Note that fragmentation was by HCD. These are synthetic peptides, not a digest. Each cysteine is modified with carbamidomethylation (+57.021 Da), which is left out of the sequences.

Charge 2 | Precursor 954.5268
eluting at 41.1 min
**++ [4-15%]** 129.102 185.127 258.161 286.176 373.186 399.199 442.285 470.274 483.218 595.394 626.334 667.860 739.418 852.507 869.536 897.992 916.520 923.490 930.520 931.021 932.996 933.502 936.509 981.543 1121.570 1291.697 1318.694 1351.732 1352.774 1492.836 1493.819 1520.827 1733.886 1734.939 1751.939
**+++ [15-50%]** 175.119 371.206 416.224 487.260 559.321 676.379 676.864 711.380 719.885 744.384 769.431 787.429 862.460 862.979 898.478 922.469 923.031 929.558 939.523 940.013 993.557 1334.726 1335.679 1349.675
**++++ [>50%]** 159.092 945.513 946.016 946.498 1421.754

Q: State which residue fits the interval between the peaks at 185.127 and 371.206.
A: Observed difference: 186.079. Matching residue: tryptophan (W). Residue mass: 186.079.

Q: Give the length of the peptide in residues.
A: 17 residues.

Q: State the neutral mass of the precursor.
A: Evaluating 2 × (m/z − 1.00728) gives 1907.039 Da.

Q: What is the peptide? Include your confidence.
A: IAWVSPQQELLRAPGSR (99%)

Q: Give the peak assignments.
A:
imm. W	159.092
y1	175.119
b2	185.127
b3	371.206
WVS internal	373.186
y4-NH3	399.199
y4	416.224
b4	470.274
PQQE internal	483.218
y5	487.260
y6-NH3	626.334
y12-NH3(2+)	667.860
y12(2+)	676.379
y13-NH3(2+)	711.380
y13(2+)	719.885
y7-NH3	739.418
y14(2+)	769.431
y8-NH3	852.507
y15(2+)	862.460
y8	869.536
y16(2+)	897.992
precursor-H2O(2+)	945.513
precursor-NH3(2+)	946.016
y9-NH3	981.543
y12-NH3	1334.726
y12	1351.732
y13-NH3	1421.754
b13	1492.836
y14-NH3	1520.827